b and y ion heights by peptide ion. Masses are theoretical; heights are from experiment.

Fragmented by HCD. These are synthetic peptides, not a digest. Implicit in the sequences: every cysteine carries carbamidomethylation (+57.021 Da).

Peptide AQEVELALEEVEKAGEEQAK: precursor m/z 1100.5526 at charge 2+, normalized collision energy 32
<pre>
  200.103 : 67 [b2]
  218.150 : 12 [y2]
  329.146 : 100 [b3]
  346.208 : 8 [y3]
  428.214 : 41 [b4]
  475.251 : 29 [y4]
  557.257 : 53 [b5]
  661.315 : 68 [y6]
  670.341 : 46 [b6]
  732.352 : 82 [y7]
  741.378 : 68 [b7]
  822.428 : 25 [y15²⁺]
  854.462 : 38 [b8]
  860.447 : 67 [y8]
  886.949 : 28 [y16²⁺]
  936.483 : 35 [y17²⁺]
  983.504 : 25 [b9]
  989.490 : 65 [y9]
  1001.005 : 26 [y18²⁺]
  1088.558 : 55 [y10]
  1112.547 : 9 [b10]
  1217.601 : 65 [y11]
  1346.643 : 78 [y12]
  1459.728 : 66 [y13]
  1530.765 : 56 [y14]
  1539.790 : 11 [b14]
</pre>

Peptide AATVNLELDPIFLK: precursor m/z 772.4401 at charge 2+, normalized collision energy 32
<pre>
  143.081 : 11 [b2]
  147.113 : 9 [y1]
  244.129 : 41 [b3]
  260.197 : 9 [y2]
  343.198 : 4 [b4]
  407.265 : 27 [y3]
  457.241 : 4 [b5]
  520.349 : 2 [y4]
  570.325 : 5 [b6]
  617.402 : 100 [y5]
  732.429 : 24 [y6]
  812.451 : 4 [b8]
  845.513 : 29 [y7]
  927.478 : 2 [b9]
  974.556 : 50 [y8]
  1087.640 : 27 [y9]
  1201.683 : 51 [y10]
  1300.751 : 7 [y11]
</pre>

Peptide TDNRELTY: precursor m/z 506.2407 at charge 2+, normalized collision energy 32
<pre>
  182.081 : 100 [y1]
  217.082 : 10 [b2]
  283.129 : 35 [y2]
  308.638 : 5 [b5²⁺]
  365.180 : 3 [b6²⁺]
  415.704 : 6 [b7²⁺]
  487.226 : 8 [b4]
  616.269 : 35 [b5]
  681.357 : 3 [y5]
  729.353 : 58 [b6]
  795.400 : 30 [y6]
  830.400 : 38 [b7]
  910.427 : 11 [y7]
</pre>

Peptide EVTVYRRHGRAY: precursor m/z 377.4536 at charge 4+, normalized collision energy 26
<pre>
  305.839 : 1 [y7³⁺]
  360.193 : 9 [y8³⁺]
  393.216 : 18 [y9³⁺]
  426.899 : 100 [y10³⁺]
  459.921 : 8 [y11³⁺]
</pre>

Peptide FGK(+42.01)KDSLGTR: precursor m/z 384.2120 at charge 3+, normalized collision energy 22
<pre>
  167.098 : 1 [y3²⁺]
  175.119 : 3 [y1]
  205.097 : 5 [b2]
  223.640 : 4 [y4²⁺]
  276.167 : 4 [y2]
  309.666 : 9 [b5²⁺]
  333.188 : 74 [y3]
  353.182 : 7 [b6²⁺]
  375.203 : 6 [b3]
  388.717 : 7 [y7²⁺]
  409.724 : 5 [b7²⁺]
  446.272 : 11 [y4]
  473.769 : 25 [y8²⁺]
  502.280 : 100 [y9²⁺]
  503.298 : 3 [b4]
  533.304 : 9 [y5]
  618.325 : 3 [b5]
  648.331 : 6 [y6]
  705.357 : 9 [b6]
  776.426 : 5 [y7]
</pre>

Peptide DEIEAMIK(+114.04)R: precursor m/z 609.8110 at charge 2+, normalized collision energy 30
<pre>
  175.119 : 19 [y1]
  245.077 : 88 [b2]
  358.161 : 19 [b3]
  417.257 : 19 [y2]
  487.203 : 7 [b4]
  487.776 : 11 [y7²⁺]
  530.341 : 23 [y3]
  661.381 : 47 [y4]
  732.419 : 80 [y5]
  861.461 : 100 [y6]
  974.545 : 29 [y7]
</pre>

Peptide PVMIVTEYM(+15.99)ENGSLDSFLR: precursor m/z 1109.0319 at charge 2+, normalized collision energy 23
<pre>
  175.119 : 38 [y1]
  197.128 : 16 [b2]
  288.203 : 20 [y2]
  328.169 : 45 [b3]
  435.271 : 17 [y3]
  441.253 : 73 [b4]
  522.303 : 31 [y4]
  540.321 : 100 [b5]
  637.330 : 37 [y5]
  641.369 : 37 [b6]
  750.414 : 22 [y6]
  770.412 : 51 [b7]
  837.446 : 8 [y7]
  894.468 : 51 [y8]
  933.475 : 28 [b8]
  945.451 : 6 [y16²⁺]
  1008.511 : 27 [y9]
  1010.971 : 30 [y17²⁺]
  1080.510 : 38 [b9]
  1137.553 : 30 [y10]
  1209.553 : 19 [b10]
  1284.589 : 36 [y11]
  1323.596 : 22 [b11]
  1447.652 : 53 [y12]
  1576.695 : 19 [y13]
  1677.742 : 24 [y14]
</pre>

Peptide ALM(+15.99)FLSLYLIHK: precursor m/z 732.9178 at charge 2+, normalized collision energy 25
<pre>
  147.113 : 12 [y1]
  185.128 : 13 [b2]
  284.172 : 27 [y2]
  332.164 : 41 [b3]
  397.256 : 14 [y3]
  479.232 : 35 [b4]
  510.340 : 16 [y4]
  592.316 : 26 [b5]
  640.857 : 97 [y10²⁺]
  673.403 : 25 [y5]
  679.348 : 4 [b6]
  697.399 : 16 [y11²⁺]
  786.487 : 23 [y6]
  792.432 : 4 [b7]
  873.519 : 100 [y7]
  955.496 : 4 [b8]
  986.603 : 40 [y8]
  1068.580 : 9 [b9]
  1133.672 : 60 [y9]
  1280.707 : 12 [y10]
  1318.723 : 10 [b11]
</pre>

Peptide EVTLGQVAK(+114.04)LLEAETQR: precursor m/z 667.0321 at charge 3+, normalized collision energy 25
<pre>
  175.119 : 4 [y1]
  229.118 : 22 [b2]
  303.178 : 4 [y2]
  330.166 : 11 [b3]
  367.177 : 2 [y6²⁺]
  404.225 : 18 [y3]
  423.719 : 6 [y7²⁺]
  443.250 : 4 [b4]
  480.261 : 4 [y8²⁺]
  500.271 : 4 [b5]
  520.790 : 2 [b9²⁺]
  533.268 : 25 [y4]
  577.332 : 6 [b10²⁺]
  601.330 : 11 [y9²⁺]
  604.305 : 55 [y5]
  628.330 : 7 [b6]
  633.874 : 3 [b11²⁺]
  636.849 : 19 [y10²⁺]
  686.383 : 21 [y11²⁺]
  698.396 : 2 [b12²⁺]
  727.398 : 8 [b7]
  733.348 : 100 [y6]
  750.412 : 12 [y12²⁺]
  778.923 : 93 [y13²⁺]
  798.436 : 5 [b8]
  835.465 : 32 [y14²⁺]
  846.432 : 44 [y7]
  885.989 : 92 [y15²⁺]
  959.516 : 19 [y8]
  1040.573 : 4 [b9]
  1153.658 : 6 [b10]
  1201.654 : 4 [y9]
  1272.691 : 5 [y10]
</pre>

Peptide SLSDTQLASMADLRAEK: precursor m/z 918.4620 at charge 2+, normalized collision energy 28
<pre>
  147.113 : 5 [y1]
  201.123 : 21 [b2]
  288.155 : 4 [b3]
  347.193 : 6 [y3]
  403.182 : 6 [b4]
  503.294 : 15 [y4]
  504.230 : 13 [b5]
  616.378 : 55 [y5]
  632.289 : 15 [b6]
  666.851 : 4 [y12²⁺]
  717.375 : 32 [y13²⁺]
  731.405 : 14 [y6]
  745.373 : 15 [b7]
  774.888 : 12 [y14²⁺]
  802.442 : 30 [y7]
  816.410 : 11 [b8]
  818.404 : 32 [y15²⁺]
  933.482 : 27 [y8]
  1020.514 : 80 [y9]
  1091.551 : 100 [y10]
  1204.635 : 60 [y11]
  1332.694 : 18 [y12]
  1433.742 : 4 [y13]
</pre>

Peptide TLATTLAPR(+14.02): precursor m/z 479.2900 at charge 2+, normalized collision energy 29
<pre>
  189.135 : 4 [y1]
  215.139 : 52 [b2]
  286.176 : 16 [b3]
  357.224 : 18 [y3]
  387.224 : 3 [b4]
  470.309 : 20 [y4]
  571.356 : 27 [y5]
  672.404 : 44 [y6]
  743.441 : 100 [y7]
</pre>

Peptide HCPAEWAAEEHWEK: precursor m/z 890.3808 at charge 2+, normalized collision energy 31
<pre>
  147.113 : 4 [y1]
  276.155 : 3 [y2]
  298.097 : 100 [b2]
  462.235 : 11 [y3]
  595.229 : 4 [b5]
  599.294 : 17 [y4]
  659.767 : 7 [b11²⁺]
  728.336 : 8 [y5]
  741.836 : 5 [y12²⁺]
  752.807 : 3 [b12²⁺]
  781.309 : 3 [b6]
  821.851 : 11 [y13²⁺]
  852.346 : 3 [b7]
  857.379 : 6 [y6]
  923.383 : 3 [b8]
  928.416 : 10 [y7]
  999.453 : 11 [y8]
  1052.425 : 3 [b9]
  1181.468 : 10 [b10]
  1185.532 : 15 [y9]
  1314.575 : 6 [y10]
  1318.527 : 6 [b11]
  1385.612 : 5 [y11]
  1482.665 : 78 [y12]
  1642.695 : 6 [y13]
</pre>

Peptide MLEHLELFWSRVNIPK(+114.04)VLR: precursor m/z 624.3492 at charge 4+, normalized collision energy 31
<pre>
  175.119 : 11 [y1]
  245.132 : 7 [b2]
  288.203 : 9 [y2]
  363.735 : 76 [y5²⁺]
  374.174 : 2 [b3]
  377.184 : 3 [b6²⁺]
  387.271 : 16 [y3]
  433.726 : 2 [b7²⁺]
  481.580 : 3 [b11³⁺]
  494.628 : 3 [y11³⁺]
  511.233 : 6 [b4]
  604.883 : 5 [y9²⁺]
  629.409 : 14 [y4]
  648.399 : 38 [y10²⁺]
  707.741 : 15 [y16³⁺]
  721.866 : 8 [b11²⁺]
  726.462 : 66 [y5]
  741.439 : 84 [y11²⁺]
  750.755 : 14 [y17³⁺]
  753.360 : 28 [b6]
  771.400 : 12 [b12²⁺]
  788.450 : 29 [y18³⁺]
  814.973 : 43 [y12²⁺]
  828.422 : 100 [b13²⁺]
  866.444 : 32 [b7]
  871.515 : 16 [y13²⁺]
  884.964 : 27 [b14²⁺]
  936.036 : 8 [y14²⁺]
  992.578 : 11 [y15²⁺]
  1013.512 : 12 [b8]
</pre>